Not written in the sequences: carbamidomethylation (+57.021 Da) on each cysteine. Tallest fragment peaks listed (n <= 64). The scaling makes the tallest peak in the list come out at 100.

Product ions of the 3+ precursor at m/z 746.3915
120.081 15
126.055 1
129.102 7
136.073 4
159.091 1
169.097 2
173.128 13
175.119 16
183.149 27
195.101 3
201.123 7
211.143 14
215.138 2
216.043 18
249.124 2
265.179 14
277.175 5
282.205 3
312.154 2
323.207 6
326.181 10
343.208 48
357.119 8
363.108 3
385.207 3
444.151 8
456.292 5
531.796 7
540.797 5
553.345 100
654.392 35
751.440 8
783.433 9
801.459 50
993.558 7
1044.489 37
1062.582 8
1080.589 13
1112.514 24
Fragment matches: 175.119 y1, 343.208 y3, 456.292 y4, 553.345 y5, 277.175 y5(2+), 654.392 y6, 801.459 y7, 1044.489 y8, 211.143 b2, 751.440 b7, 993.558 b9, 1080.589 b10, 540.797 b10(2+), 326.181 y3-17, 1062.582 b10-18, 531.796 b10-18(2+), 183.149 a2, 169.097 internal PA, 173.128 internal SL-28, 201.123 internal SL, 249.124 internal FT, 323.207 internal PPK, 357.119 internal LY[Phospho], 444.151 internal SLY[Phospho], 120.081 immonium F, 136.073 immonium Y, 216.043 immonium Y(ph)
Ranked matches:
1. LPPKVESLESLY[Phospho]FTPIPAR - near certain, 98%
Precursor mass error: -0.8 ppm; Matched intensity: 87%; Bonds covered: 11 of 18; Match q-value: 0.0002; Protein: Nuclear mitotic apparatus protein 1 (NUMA1, Q14980); Protein positions: 1763-1781; Taxon: Homo sapiens; Measured neutral mass: 2236.153 Da

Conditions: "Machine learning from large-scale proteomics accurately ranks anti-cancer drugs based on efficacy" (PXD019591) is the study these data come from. organism=Homo sapiens. Sample details: material: cancer cell line. Digestion: trypsin. MS instrument: Q Exactive Plus.